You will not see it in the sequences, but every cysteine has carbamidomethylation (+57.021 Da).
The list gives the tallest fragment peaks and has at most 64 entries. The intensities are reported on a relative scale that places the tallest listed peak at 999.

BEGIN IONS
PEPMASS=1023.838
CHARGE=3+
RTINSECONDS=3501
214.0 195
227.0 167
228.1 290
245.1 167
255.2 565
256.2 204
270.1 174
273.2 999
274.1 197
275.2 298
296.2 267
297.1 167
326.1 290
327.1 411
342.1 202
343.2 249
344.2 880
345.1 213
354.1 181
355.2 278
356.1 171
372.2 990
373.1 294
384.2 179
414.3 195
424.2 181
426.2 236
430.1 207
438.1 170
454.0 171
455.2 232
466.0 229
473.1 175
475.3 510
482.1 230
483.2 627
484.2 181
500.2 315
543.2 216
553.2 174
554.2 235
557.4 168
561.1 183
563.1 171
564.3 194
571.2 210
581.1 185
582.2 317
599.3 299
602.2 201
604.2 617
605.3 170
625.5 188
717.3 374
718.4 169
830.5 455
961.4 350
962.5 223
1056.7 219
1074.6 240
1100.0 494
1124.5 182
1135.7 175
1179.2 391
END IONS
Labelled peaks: 245.1: a3, 255.2: b3-H2O, 273.2: b3, 275.2: y2, 344.2: a4, 354.1: b4-H2O, 355.2: b4-NH3, 372.2: b4, 373.1: b4 isotope, 475.3: y4, 483.2: b5-NH3, 484.2: b5-NH3 isotope, 500.2: b5, 599.3: b6, 604.2: y5, 605.3: y5 isotope, 717.3: y6, 718.4: y6 isotope, 830.5: y7, 961.4: y8, 962.5: y8 isotope, 1074.6: y9, 1100.0: y20 2+
Best hit: GTNVQVDSASAECTQTMSGALMLIESLKK
Conf.: 90%
Share of listed intensity explained: 52% | Bond coverage: 12 of 28 | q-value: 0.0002 | Protein match: Acetolactate synthase large subunit (ilvB, P37251) | Organism: Bacillus subtilis | Observed mass: 3068.492 Da

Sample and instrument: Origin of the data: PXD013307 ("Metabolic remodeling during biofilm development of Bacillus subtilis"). Species sampled: Bacillus subtilis subsp. subtilis NCIB 3610 = ATCC 6051 = DSM 10. Sample conditions: strain: NCIB 3610; material: pellicle biofilm cells; time: 32 h. The proteins were cleaved with trypsin. The data were collected using HCD fragmentation. Fragment masses are of low resolution, good to about 0.5 m/z.